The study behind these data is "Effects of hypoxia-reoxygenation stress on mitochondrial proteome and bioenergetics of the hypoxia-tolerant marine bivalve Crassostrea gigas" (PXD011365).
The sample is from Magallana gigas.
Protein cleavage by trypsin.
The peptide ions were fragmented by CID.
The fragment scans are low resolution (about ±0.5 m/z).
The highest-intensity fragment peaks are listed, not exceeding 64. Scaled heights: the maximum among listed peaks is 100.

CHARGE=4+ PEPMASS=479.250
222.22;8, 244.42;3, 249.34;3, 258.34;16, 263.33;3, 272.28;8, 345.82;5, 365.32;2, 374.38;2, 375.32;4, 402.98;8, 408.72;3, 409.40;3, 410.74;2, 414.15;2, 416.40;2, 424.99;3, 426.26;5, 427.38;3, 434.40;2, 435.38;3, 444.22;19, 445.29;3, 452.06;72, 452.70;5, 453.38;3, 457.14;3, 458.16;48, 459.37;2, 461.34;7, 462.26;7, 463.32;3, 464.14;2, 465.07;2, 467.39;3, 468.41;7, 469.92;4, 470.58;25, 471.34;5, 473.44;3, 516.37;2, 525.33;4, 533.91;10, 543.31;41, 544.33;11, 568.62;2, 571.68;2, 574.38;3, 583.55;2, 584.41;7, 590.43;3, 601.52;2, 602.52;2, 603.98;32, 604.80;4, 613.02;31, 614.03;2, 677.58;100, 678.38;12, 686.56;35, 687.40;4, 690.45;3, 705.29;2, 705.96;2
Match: KIDSVFGTMADFDALRK [confident]
Molecular formula: C85H136N22O26S
Share of listed intensity explained: 32%
Bond coverage: 4 of 16
From protein: Neutral and basic amino acid transport protein rBAT (CGI_10016534, K1Q253)
Position in protein: 176-192
Observed mass: 1912.971 Da
Marked peaks: 444.22 [b4]; 445.29 [b4+i]; 458.16 [y12(3+)]; 533.91 [y9(2+)]; 543.31 [b5]; 544.33 [b5+i]; 613.02 [y11(2+)]; 686.56 [y12(2+)]; 690.45 [b6]